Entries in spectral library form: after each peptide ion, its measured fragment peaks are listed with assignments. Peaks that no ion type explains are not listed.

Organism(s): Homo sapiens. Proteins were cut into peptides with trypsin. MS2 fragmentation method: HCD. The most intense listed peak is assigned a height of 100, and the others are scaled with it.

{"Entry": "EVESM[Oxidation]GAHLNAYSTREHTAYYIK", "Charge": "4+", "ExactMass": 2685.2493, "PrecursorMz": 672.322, "ms2": [[102.056, 44, "a1"], [110.072, 71, "imm H"], [129.103, 46, "y1-H2O"], [130.087, 36, "y1-NH3"], [136.076, 64, "imm Y"], [147.113, 60, "y1"], [201.124, 100, "a2"], [211.108, 51, "b2-H2O"], [229.119, 22, "b2"], [260.198, 26, "y2"], [266.125, 10, "internal-GAH"], [656.331, 27, "y16+++"], [684.849, 17, "y11++"], [699.018, 36, "y18+++"], [699.353, 63, "y18+++ iso1"], [748.026, 24, "y19+++"], [748.364, 38, "y19+++ iso1"], [766.383, 19, "y12++"], [777.045, 38, "y20+++"], [801.901, 15, "y13++"], [820.056, 32, "y21+++"], [820.391, 68, "y21+++ iso1"], [858.922, 24, "y14++"], [859.425, 28, "y14++ iso1"], [915.469, 20, "y15++"], [915.971, 35, "y15++ iso1"], [983.989, 14, "y16++"]]}
Estimated confidence: high, 99%

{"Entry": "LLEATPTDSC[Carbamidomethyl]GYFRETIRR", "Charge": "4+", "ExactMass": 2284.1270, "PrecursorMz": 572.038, "ms2": [[120.081, 13, "imm F"], [136.076, 10, "imm Y"], [171.113, 8, "internal-TP-CO"], [173.092, 10, "internal-AT"], [175.119, 20, "y1"], [183.076, 3, "internal-EA-H2O"], [187.144, 4, "internal-TI-CO"], [199.109, 6, "internal-TP"], [199.181, 56, "a2"], [201.086, 12, "internal-EA"], [215.140, 9, "internal-TI"], [227.175, 26, "b2"], [243.134, 9, "internal-LE"], [314.133, 3, "internal-PTD"], [314.172, 3, "internal-LEA"], [356.218, 4, "b3"], [482.238, 3, "y11+++"], [562.301, 3, "y8-NH3++"], [586.618, 100, "y14+++"], [620.299, 24, "y15+++"], [686.993, 7, "y17+++"], [722.861, 18, "y11++"], [771.369, 3, "y12-H2O++"], [771.853, 3, "y12-NH3++"], [780.374, 16, "y12++"], [821.892, 4, "y13-H2O++"], [830.902, 18, "y13++"], [870.417, 8, "y14-H2O++"], [870.911, 10, "y14-H2O++ iso1"], [879.423, 57, "y14++"], [929.943, 3, "y15++"], [965.462, 3, "y16++"]]}
Estimated confidence: high, 99%